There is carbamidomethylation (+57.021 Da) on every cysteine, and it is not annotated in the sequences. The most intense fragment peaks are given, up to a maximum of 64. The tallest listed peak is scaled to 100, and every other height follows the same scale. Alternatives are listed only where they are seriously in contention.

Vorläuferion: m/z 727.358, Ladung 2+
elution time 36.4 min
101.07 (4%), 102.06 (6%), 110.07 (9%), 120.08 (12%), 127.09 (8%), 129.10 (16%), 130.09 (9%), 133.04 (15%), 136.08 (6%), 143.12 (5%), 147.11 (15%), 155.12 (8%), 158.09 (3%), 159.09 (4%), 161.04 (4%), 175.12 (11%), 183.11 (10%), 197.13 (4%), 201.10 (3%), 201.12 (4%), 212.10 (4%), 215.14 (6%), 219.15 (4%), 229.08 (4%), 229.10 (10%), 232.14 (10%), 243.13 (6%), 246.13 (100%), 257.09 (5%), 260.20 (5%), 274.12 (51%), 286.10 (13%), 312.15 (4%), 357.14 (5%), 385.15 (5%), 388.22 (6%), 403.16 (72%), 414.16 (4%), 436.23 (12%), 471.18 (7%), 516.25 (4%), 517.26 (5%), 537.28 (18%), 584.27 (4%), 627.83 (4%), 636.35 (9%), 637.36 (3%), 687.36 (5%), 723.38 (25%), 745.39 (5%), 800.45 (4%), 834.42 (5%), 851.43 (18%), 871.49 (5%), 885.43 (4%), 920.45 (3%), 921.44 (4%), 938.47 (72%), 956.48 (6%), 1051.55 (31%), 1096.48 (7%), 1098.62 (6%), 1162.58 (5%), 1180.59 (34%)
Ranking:
  CLEISQSVTGFGR: 99%
Modifications: only the fixed ones
Calculated mass: 1452.7031 Da
Source protein: DNA polymerase delta catalytic subunit (POLD1, P28340)
Location: 713-725
Precursor neutral mass: 1452.701 Da
Residues the ladder does not order: C1-L2, G10-F11
Interpreted peaks:
a2: 246.13
y9: 938.47
b3: 403.16
b2: 274.12
y11: 1180.59
y10: 1051.55
y7: 723.38
y5: 537.28
y8: 851.43
a1: 133.04
y4: 436.23
imm F: 120.08
y1: 175.12
internal-IS-H2O: 183.11
y2: 232.14
y6: 636.35
internal-LE: 243.13
imm E: 102.06
internal-LE-CO: 215.14
b3-H2O: 385.15
y8-NH3: 834.42
y11-H2O: 1162.58
b4: 516.25
imm Q: 101.07
y9-NH3: 921.44
internal-IS: 201.12
y9-H2O: 920.45
y1-NH3: 158.09

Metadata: Biological source: Homo sapiens. Sample details: run type: fraction series; strain: HCCLM3; material: cells; health: hepatocellular carcinoma; method: Q Exactive, data-dependent LC-MS/MS. The data were collected using HCD fragmentation.